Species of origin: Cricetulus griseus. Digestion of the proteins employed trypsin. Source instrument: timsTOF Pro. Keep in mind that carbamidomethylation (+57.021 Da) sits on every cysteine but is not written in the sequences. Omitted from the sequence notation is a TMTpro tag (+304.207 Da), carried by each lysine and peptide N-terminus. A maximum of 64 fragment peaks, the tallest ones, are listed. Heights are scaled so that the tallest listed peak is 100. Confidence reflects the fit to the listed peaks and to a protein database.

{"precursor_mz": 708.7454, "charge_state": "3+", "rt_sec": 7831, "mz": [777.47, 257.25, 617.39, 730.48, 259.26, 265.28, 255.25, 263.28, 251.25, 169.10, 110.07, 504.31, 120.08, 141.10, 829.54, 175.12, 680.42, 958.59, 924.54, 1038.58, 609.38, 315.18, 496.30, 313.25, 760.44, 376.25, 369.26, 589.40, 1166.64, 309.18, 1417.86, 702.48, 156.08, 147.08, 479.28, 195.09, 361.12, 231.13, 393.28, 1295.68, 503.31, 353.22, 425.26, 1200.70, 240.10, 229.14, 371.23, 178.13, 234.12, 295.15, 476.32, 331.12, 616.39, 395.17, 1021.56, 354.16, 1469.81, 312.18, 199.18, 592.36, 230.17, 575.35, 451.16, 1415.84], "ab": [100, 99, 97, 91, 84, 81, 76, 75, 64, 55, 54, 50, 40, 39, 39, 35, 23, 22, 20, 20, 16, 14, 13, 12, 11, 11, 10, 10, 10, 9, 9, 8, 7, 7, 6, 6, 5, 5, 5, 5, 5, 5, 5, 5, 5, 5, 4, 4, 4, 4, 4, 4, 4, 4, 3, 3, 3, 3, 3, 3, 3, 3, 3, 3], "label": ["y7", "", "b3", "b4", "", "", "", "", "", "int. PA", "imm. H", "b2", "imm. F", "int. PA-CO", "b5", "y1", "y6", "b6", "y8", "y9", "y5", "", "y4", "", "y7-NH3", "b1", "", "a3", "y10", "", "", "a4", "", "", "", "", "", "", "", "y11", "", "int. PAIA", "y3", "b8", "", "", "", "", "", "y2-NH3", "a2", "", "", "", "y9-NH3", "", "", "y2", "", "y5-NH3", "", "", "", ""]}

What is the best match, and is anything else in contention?
  AQLLVEQNFPAIAIHR [very high, 99%]